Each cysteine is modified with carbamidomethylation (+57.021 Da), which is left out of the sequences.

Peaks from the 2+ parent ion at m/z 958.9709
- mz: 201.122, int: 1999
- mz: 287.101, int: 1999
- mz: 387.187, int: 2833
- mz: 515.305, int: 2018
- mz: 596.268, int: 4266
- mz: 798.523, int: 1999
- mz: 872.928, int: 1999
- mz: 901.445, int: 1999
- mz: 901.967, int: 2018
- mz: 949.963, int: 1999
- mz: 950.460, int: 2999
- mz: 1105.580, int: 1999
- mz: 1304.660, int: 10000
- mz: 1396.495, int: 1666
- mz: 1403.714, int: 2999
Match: DGNINVCSVCGIIKPDR
Match confidence: 90%
Lower-ranked matches: nothing close
Formula: C78H133N25O27S2
Calculated monoisotopic mass: 1915.9244 Da
Error: +1.5 ppm
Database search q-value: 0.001
Protein match: Palmitoyltransferase (T265_10024, A0A074Z3V2)
Position in protein: 82-98
Taxon: Opisthorchis viverrini
Order not shown by the fragments: I4-N5, C7-I13, P15-R17
Explained peaks: b3 287.101, y3 387.187, y4 515.305, b6-NH3 596.268, y15 2+ 872.928, y16 2+ 901.445, precursor-H2O 2+ 949.963, precursor-NH3 2+ 950.460, y11 1304.660, y12 1403.714

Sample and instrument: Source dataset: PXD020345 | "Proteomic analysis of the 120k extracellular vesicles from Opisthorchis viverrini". Sample species: Opisthorchis viverrini. Sample conditions: material: 120k extracellular vesicles from adult worm excretory/secretory products; medium: RPMI 1640 with 1% glucose; extract: intravesicular cargo proteins (sonication release); fraction: gel slice 2. Digestion enzyme: trypsin. Measurements were performed with TripleTOF 6600 as the instrument.